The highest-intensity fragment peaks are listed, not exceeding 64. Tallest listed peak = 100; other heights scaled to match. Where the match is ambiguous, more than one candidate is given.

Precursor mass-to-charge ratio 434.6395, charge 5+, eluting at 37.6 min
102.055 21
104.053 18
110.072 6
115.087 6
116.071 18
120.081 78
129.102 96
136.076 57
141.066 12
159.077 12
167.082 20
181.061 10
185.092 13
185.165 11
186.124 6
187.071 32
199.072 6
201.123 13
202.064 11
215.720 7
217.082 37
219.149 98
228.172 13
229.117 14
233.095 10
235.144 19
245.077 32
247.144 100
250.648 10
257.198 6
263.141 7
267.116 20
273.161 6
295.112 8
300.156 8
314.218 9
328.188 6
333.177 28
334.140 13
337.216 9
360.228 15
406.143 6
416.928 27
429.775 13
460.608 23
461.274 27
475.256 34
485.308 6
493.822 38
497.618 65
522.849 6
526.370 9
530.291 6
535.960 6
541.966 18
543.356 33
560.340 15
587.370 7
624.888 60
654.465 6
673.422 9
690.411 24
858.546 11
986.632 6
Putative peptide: FVVDADEMYLKGKLVKKEG - probable, 90%
PTMs: none
Molecular formula: C99H161N23O29S
Mass error: +2.8 ppm
Share of listed intensity explained: 42%
Observed mass: 2168.161 Da
Peak annotations: {"E immonium": 102.055, "M immonium": 104.053, "F immonium": 120.081, "Y immonium": 136.076, "y2-H2O": 187.071, "a2": 219.149, "b2": 247.144, "int. KGK": 314.218, "y3": 333.177, "y6^2": 337.216, "y8^2": 429.775, "y4": 461.274, "y9-NH3^2": 485.308, "y9^2": 493.822, "y5": 560.340, "y6": 673.422, "y8": 858.546, "y9": 986.632}

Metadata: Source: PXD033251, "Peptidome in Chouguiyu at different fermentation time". The material is from Siniperca chuatsi. Sample conditions: material: fermented fish (Chouguiyu); treatment: spontaneous fermentation; time: 8 days fermentation; extract: peptide extract (0.01 M HCl, ethanol deproteinised). Digestion protocol: none (no protease). Which instrument and fragmentation? Q Exactive HF and HCD.